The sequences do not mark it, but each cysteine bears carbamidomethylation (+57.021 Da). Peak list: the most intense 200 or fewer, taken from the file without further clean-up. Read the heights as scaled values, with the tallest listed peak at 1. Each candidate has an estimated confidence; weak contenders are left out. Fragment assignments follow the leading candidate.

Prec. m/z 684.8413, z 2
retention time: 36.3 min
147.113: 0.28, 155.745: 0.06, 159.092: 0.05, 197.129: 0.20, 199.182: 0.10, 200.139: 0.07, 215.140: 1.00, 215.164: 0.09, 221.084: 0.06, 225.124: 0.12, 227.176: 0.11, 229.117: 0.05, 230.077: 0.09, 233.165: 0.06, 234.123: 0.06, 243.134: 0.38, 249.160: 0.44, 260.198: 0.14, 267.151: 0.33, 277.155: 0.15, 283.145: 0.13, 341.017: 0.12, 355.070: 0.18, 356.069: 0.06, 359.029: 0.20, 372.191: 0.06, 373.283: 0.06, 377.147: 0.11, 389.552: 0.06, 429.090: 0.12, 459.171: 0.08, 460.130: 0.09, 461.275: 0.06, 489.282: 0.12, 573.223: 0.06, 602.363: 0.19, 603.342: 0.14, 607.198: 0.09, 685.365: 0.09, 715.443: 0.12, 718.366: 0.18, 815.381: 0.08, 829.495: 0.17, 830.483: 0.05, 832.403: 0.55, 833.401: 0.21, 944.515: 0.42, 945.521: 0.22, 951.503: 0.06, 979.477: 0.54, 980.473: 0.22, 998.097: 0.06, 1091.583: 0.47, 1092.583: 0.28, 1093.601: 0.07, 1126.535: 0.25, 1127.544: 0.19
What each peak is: 147.11 = y1; 260.20 = y2; 373.28 = y3; 603.34 = y5; 718.37 = y6; 832.40 = y7; 979.48 = y8; 1126.54 = y9; 243.13 = b2; 815.38 = y7-NH3; 225.12 = b2-H2O; 372.19 = b3-H2O; 215.14 = a2; 199.18 = LI-CO internal; 227.18 = LI internal; 229.12 = DL internal; 230.08 = ND internal; 377.15 = FND internal; 459.17 = DDDL internal; 460.13 = NDDD internal; 833.40 = y7 iso1; 980.47 = y8 iso1; 1127.54 = y9 iso1
Best candidate: ELFFNDDDLIK, 99%
Chemical formula: C63H93N13O21; Monoisotopic mass: 1367.6609 Da; Mass error: +5.2 ppm; Matched intensity: 50%; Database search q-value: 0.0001; Measured neutral mass: 1367.668 Da; Residues whose order the peaks leave open: E1-L2

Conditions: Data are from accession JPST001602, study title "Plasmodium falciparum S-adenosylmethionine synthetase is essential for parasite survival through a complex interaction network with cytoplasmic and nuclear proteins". Conditions of this sample: organism: Plasmodium falciparum; strain: NF54; extract: streptavidin pull-down of biotinylated proteins; method: nanoLC-MS/MS Orbitrap Exploris 480 DDA positive mode. The peptides come from proteins digested with trypsin. The experiment used HCD for fragmentation.